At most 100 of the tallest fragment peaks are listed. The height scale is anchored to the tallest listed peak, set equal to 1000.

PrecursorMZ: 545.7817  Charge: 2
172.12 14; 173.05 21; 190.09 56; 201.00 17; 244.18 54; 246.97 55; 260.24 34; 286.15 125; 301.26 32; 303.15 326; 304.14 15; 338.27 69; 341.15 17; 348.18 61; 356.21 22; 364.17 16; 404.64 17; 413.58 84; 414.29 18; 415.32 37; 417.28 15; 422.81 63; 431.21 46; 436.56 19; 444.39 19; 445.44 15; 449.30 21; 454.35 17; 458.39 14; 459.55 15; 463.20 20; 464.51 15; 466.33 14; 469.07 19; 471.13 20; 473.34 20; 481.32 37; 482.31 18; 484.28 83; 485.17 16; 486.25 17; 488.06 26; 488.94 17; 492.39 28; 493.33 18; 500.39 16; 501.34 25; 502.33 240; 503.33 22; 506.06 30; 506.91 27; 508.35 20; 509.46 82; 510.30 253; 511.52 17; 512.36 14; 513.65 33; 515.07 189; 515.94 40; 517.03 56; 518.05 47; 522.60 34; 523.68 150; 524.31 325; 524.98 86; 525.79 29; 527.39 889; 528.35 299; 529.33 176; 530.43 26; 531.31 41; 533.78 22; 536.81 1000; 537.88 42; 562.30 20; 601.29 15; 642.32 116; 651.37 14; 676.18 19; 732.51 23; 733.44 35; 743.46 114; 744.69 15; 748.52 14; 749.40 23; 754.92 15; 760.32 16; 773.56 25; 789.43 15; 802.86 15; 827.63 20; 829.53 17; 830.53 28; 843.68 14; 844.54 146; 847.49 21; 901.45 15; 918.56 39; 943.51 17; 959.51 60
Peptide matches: {"MDTTINK[Carbamyl]PK": 0.90}
Elemental formula: C45H79N13O16S
Calculated mass: 1089.5488 Da
Intensity explained: 29%
Source protein: Chaperone protein HtpG (htpG, P46208)
Location: 208-216
Order taken from the database: P8-K9
Interpreted peaks: [(244.18, "y2"), (348.18, "b3"), (415.32, "y3"), (422.81, "y7^2"), (431.21, "b4-H2O"), (449.30, "b4"), (529.33, "y4"), (530.43, "y4 iso1"), (536.81, "parent-H2O^2"), (562.30, "b5"), (642.32, "y5"), (743.46, "y6"), (844.54, "y7"), (847.49, "b7"), (959.51, "y8")]

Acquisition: The sample material stems from Bacillus subtilis subsp. subtilis str. 168. Sample details: strain: 168 trp+; material: cells; extract: Lys-C digest; method: LTQ Orbitrap Elite, CID. Fragmentation method: CID. Fragments were measured at unit resolution, so match them within 0.5 m/z.